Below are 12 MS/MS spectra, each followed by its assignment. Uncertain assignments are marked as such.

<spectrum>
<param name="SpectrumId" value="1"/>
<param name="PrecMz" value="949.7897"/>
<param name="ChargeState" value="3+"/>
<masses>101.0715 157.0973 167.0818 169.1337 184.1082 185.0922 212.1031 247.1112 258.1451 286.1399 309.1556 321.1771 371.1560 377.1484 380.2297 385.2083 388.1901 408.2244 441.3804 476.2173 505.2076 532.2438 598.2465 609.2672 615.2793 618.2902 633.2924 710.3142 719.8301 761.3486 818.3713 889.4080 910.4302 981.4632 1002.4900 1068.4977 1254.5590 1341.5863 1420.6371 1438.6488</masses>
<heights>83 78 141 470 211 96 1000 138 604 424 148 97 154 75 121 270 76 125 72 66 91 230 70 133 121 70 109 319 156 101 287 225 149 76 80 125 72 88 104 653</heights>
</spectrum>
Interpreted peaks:
321.1771 → y3
609.2672 → y5
710.3142 → y6
910.4302 → y8
981.4632 → y9
1068.4977 → y10
1254.5590 → y12
1341.5863 → y13
1438.6488 → y14
719.8301 → y14^2
286.1399 → b2
385.2083 → b3
532.2438 → b4
633.2924 → b5
761.3486 → b6
818.3713 → b7
889.4080 → b8
1002.4900 → b9
1420.6371 → y14-18
615.2793 → b5-18
258.1451 → a2
157.0973 → PS-28 internal
167.0818 → PS-18 internal
184.1082 → PN-28 internal
185.0922 → PS internal
212.1031 → PN internal
247.1112 → VM(ox) internal
309.1556 → PNP internal
371.1560 → PSGE internal
377.1484 → M(ox)TQ internal
408.2244 → PNPV internal
476.2173 → VM(ox)TQ internal
101.0715 → immonium Q
Proposed sequence: (cam)-DIVM(ox)TQGALPNPVPSGESASITC(cam)QSSK - leaning

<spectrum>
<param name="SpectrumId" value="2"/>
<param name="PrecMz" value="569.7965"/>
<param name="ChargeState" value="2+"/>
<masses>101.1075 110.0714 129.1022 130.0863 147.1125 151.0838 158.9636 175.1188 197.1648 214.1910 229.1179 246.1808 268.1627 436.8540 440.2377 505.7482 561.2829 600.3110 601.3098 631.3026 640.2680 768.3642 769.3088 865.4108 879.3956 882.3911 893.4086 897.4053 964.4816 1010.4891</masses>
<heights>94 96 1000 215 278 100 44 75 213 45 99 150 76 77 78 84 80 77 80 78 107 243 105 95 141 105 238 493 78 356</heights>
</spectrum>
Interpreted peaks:
147.1125 → y1
246.1808 → y2
631.3026 → y5
768.3642 → y6
897.4053 → y7
1010.4891 → y8
505.7482 → y8^2
893.4086 → b7
129.1022 → y1-18
130.0863 → y1-17
879.3956 → y7-18
101.1075 → a1
214.1910 → a2
865.4108 → a7
561.2829 → prec-17^2
110.0714 → immonium H
Proposed sequence: KIEHSFEVK plus a sodium ion in place of a proton (+21.982 Da), site not determined - fairly confident

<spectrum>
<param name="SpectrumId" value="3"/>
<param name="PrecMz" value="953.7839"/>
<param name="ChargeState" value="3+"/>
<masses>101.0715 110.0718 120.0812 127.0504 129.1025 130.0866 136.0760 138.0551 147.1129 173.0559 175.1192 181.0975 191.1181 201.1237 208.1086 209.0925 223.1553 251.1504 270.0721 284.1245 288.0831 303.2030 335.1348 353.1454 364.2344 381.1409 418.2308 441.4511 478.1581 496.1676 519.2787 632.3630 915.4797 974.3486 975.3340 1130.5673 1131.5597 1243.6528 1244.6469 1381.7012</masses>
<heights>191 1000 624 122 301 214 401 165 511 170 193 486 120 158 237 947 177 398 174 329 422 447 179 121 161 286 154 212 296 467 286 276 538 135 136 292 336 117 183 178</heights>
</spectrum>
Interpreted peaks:
147.1129 → y1
303.2030 → y3
418.2308 → y4
519.2787 → y5
632.3630 → y6
915.4797 → y9
1131.5597 → y11
1244.6469 → y12
1381.7012 → y13
129.1025 → y1-18
130.0866 → y1-17
208.1086 → b2-18
209.0925 → b2-17
381.1409 → b4-17
496.1676 → b5-17
974.3486 → b9-18
975.3340 → b9-17
101.0715 → a1
173.0559 → GD internal
201.1237 → LS internal
223.1553 → LH-28 internal
251.1504 → LH internal
284.1245 → PAD internal
288.0831 → GDD internal
364.2344 → LLH internal
110.0718 → immonium H
136.0760 → immonium Y
Proposed sequence: QPGDDYSNDLM(ox)LLHLSQ(deam)PADITDGVK - leaning; or Q(deam)PGDDYSNDLM(ox)LLHLSQPADITDGVK - doubtful

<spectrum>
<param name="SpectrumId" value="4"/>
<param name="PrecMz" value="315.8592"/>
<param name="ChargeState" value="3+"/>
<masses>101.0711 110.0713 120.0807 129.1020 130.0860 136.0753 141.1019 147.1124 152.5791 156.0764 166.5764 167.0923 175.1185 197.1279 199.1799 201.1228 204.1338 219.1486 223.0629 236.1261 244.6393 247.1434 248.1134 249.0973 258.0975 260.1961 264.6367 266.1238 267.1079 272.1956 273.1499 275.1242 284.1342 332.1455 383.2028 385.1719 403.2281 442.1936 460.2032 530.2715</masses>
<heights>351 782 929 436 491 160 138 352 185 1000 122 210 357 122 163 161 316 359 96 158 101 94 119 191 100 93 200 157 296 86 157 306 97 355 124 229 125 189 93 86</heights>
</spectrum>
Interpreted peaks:
147.1124 → y1
260.1961 → y2
332.1455 → b2
166.5764 → b2^2
460.2032 → b3
129.1020 → y1-18
130.0860 → y1-17
442.1936 → b3-18
101.0711 → immonium Q
110.0713 → immonium H
Proposed sequence: HH(cam)QIIIK - doubtful; or H(cam)HQIIIK - doubtful; or (cam)-HHQIIIK - doubtful

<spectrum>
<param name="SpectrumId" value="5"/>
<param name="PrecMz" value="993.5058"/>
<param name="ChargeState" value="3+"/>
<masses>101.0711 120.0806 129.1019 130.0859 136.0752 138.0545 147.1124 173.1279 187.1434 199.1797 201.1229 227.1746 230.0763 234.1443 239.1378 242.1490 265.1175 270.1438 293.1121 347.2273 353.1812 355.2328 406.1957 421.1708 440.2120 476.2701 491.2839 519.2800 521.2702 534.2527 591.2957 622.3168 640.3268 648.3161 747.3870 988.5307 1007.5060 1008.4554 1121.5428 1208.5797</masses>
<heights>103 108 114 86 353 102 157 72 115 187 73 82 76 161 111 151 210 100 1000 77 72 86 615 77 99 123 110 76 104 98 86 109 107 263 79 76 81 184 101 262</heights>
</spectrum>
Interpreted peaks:
147.1124 → y1
234.1443 → y2
347.2273 → y3
476.2701 → y4
591.2957 → y5
648.3161 → y6
747.3870 → y7
1008.4554 → y9
1121.5428 → y10
1208.5797 → y11
293.1121 → b2
406.1957 → b3
519.2800 → b4
129.1019 → y1-18
130.0859 → y1-17
265.1175 → a2
491.2839 → a4
173.1279 → VT-28 internal
199.1797 → LI-28 internal
201.1229 → VT internal
227.1746 → LI internal
242.1490 → IQ internal
353.1812 → PPSA internal
355.2328 → LIQ internal
440.2120 → PPSAS internal
101.0711 → immonium Q
136.0752 → immonium Y
Proposed sequence: YELIQPPSASVTLGNTVSLTC(cam)VGDELSK - fairly confident
Error: +0.1 ppm
Explained intensity: 80%
Bond coverage: 13 of 27
Termini: one end was not made by the enzyme

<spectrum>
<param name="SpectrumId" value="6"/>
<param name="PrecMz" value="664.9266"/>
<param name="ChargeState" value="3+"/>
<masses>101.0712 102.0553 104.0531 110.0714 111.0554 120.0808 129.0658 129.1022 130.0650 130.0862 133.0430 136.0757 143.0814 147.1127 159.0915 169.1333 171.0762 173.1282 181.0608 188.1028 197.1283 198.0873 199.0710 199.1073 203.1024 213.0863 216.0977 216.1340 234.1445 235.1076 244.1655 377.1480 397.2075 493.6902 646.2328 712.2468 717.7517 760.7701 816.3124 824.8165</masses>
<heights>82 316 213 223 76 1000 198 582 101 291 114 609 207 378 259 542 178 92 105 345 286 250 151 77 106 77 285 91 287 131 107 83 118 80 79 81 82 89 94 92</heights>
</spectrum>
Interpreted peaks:
147.1127 → y1
234.1445 → y2
397.2075 → y3
199.1073 → y3^2
824.8165 → y14^2
216.0977 → b2
129.1022 → y1-18
130.0862 → y1-17
216.1340 → y2-18
717.7517 → y12-18^2
816.3124 → y14-17^2
198.0873 → b2-18
199.0710 → b2-17
188.1028 → a2
169.1333 → PV-28 internal
197.1283 → PV internal
235.1076 → SF internal
102.0553 → immonium E
104.0531 → immonium M
120.0808 → immonium F
136.0757 → immonium Y
Proposed sequence: NTEPVMDSDGSFFMYSK plus a calcium ion in place of two protons (+37.947 Da), site not determined - tentative

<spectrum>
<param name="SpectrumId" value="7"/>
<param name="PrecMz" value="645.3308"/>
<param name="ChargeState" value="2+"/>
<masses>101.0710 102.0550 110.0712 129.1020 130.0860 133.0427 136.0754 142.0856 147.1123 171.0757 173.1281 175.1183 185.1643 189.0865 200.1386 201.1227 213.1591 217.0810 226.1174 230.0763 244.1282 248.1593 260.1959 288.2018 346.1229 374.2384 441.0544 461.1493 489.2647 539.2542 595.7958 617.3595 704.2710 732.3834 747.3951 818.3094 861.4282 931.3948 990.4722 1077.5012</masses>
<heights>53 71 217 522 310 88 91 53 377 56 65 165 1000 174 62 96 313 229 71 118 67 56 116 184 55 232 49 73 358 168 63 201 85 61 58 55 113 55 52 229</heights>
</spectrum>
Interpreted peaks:
147.1123 → y1
260.1959 → y2
374.2384 → y3
489.2647 → y4
617.3595 → y5
732.3834 → y6
861.4282 → y7
990.4722 → y8
1077.5012 → y9
539.2542 → y9^2
595.7958 → y10^2
213.1591 → b2
129.1020 → y1-18
130.0860 → y1-17
185.1643 → a2
173.1281 → LS-28 internal
189.0865 → SE-28 internal
201.1227 → LS internal
217.0810 → SE internal
230.0763 → N(deam)N internal
244.1282 → DK internal
346.1229 → SEE internal
461.1493 → SEED internal
102.0550 → immonium E
Proposed sequence: VLSEEDKN(deam)NIK - confident
Error: -3.1 ppm
Explained intensity: 78%
Bond coverage: 10 of 10

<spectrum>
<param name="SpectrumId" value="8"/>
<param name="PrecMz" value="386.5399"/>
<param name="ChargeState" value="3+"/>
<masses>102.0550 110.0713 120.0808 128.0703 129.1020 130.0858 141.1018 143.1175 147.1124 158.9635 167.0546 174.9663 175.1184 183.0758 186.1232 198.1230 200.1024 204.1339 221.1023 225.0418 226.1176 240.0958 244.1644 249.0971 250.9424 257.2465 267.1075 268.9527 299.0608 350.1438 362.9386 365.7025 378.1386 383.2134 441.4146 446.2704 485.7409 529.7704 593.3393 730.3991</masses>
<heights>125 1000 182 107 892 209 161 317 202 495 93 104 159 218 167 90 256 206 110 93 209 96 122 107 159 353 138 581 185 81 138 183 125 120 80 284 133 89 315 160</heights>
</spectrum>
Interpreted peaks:
147.1124 → y1
204.1339 → y2
446.2704 → y4
593.3393 → y5
730.3991 → y6
365.7025 → y6^2
529.7704 → y9^2
129.1020 → y1-18
130.0858 → y1-17
186.1232 → y2-18
485.7409 → y8-17^2
143.1175 → a2
102.0550 → immonium E
110.0713 → immonium H
120.0808 → immonium F
Proposed sequence: VAQEHFGK(cam)GK - leaning

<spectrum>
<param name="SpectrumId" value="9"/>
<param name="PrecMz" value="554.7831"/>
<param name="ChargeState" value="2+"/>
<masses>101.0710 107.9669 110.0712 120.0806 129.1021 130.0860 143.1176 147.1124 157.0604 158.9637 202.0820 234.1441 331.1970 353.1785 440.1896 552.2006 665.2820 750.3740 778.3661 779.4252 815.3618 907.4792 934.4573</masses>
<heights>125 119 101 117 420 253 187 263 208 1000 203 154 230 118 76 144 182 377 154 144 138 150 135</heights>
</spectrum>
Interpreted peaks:
147.1124 → y1
234.1441 → y2
331.1970 → y3
779.4252 → y7
907.4792 → y8
202.0820 → b2
552.2006 → b5
665.2820 → b6
778.3661 → b7
129.1021 → y1-18
130.0860 → y1-17
750.3740 → a7
101.0710 → immonium Q
Proposed sequence: SNQAELLPSK + a sodium ion in place of a proton (+21.982 Da) (site open) - fairly confident

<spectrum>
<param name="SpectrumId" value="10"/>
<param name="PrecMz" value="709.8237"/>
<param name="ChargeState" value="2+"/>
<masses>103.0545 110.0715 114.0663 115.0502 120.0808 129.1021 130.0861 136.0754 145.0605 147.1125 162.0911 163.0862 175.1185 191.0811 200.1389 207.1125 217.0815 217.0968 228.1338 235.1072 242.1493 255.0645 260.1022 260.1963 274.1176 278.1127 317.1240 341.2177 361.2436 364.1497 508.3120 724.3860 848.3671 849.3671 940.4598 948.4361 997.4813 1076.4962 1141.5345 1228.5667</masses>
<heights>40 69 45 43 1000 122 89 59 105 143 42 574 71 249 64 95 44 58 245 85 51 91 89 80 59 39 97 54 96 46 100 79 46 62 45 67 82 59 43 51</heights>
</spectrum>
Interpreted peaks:
147.1125 → y1
260.1963 → y2
361.2436 → y3
508.3120 → y4
724.3860 → y6
940.4598 → y8
997.4813 → y9
1141.5345 → y11
1228.5667 → y12
191.0811 → b1
278.1127 → b2
129.1021 → y1-18
130.0861 → y1-17
260.1022 → b2-18
317.1240 → b3-18
163.0862 → a1
145.0605 → SG internal
217.0815 → SE internal
364.1497 → TDF internal
120.0808 → immonium F
Proposed sequence: (carb)-FSGSGSETDFTLK - fairly confident
Error: -2.3 ppm
Explained intensity: 69%
Bond coverage: 9 of 12

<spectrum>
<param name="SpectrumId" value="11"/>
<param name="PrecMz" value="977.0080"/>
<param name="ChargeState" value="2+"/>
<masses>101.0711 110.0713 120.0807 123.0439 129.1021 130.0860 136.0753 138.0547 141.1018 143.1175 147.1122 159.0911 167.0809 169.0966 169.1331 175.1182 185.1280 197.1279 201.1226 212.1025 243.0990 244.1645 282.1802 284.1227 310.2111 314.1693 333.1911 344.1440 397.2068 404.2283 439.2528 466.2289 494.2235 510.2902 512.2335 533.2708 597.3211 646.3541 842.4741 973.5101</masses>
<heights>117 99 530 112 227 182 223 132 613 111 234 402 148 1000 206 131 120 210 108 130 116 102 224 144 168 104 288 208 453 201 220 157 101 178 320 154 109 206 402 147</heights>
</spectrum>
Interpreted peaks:
147.1122 → y1
333.1911 → y2
404.2283 → y3
533.2708 → y4
646.3541 → y5
842.4741 → y7
973.5101 → y8
169.0966 → b2
282.1802 → b3
397.2068 → b4
512.2335 → b5
129.1021 → y1-18
130.0860 → y1-17
494.2235 → b5-18
141.1018 → a2
169.1331 → PV-28 internal
185.1280 → AL internal
197.1279 → PV internal
310.2111 → PVL internal
314.1693 → LEA internal
344.1440 → LDD internal
439.2528 → PVLE internal
510.2902 → PVLEA internal
101.0711 → immonium Q
159.0911 → immonium W
Proposed sequence: PALDDLGQGLMPVLEAWK - confident
Error: -3.2 ppm
Explained intensity: 74%
Bond coverage: 11 of 17

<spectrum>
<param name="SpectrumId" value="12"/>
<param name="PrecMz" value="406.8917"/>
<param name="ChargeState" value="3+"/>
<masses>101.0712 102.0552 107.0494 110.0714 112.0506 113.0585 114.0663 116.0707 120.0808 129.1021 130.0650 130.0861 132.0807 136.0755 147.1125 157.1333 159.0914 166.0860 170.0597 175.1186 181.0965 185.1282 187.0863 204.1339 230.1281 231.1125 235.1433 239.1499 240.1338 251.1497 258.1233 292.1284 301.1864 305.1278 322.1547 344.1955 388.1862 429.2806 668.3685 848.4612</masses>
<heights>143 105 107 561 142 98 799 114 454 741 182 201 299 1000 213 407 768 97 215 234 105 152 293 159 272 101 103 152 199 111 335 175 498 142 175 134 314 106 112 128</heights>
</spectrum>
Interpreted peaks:
147.1125 → y1
204.1339 → y2
301.1864 → y3
429.2806 → y4
848.4612 → y7
185.1282 → b2
129.1021 → y1-18
130.0861 → y1-17
668.3685 → y6-17
157.1333 → a2
101.0712 → immonium Q
136.0755 → immonium Y
159.0914 → immonium W
Proposed sequence: IAWYQQKPGK - tentative; or LAWYQQKPGK - tentative

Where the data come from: Source organism: Rattus norvegicus. Proteins were subjected to digestion with trypsin.